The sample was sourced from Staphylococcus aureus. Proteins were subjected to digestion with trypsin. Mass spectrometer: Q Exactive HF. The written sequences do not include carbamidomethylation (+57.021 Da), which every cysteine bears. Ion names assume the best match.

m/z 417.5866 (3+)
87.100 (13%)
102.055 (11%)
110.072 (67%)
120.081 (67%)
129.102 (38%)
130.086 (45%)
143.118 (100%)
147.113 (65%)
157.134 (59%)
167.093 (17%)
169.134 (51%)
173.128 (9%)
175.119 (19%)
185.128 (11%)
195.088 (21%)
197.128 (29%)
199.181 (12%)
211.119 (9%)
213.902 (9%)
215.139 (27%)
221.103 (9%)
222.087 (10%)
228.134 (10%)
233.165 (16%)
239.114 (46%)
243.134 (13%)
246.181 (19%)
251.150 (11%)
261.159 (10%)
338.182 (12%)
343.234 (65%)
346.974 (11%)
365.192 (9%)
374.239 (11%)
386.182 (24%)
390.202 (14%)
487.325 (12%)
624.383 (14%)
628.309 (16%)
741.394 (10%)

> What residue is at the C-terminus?
Lysine (K).

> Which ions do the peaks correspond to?
147.113	y1 +K
374.239	y3 +NI
487.325	y4 +L
624.383	y5 +H
185.128	b2 +AL
129.102	y1-H2O
130.086	y1-NH3
157.134	a2
338.182	int SIH
365.192	int HLN
102.055	E immonium
110.072	H immonium

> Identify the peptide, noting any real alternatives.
{"ALIESIHLNIK": 0.99}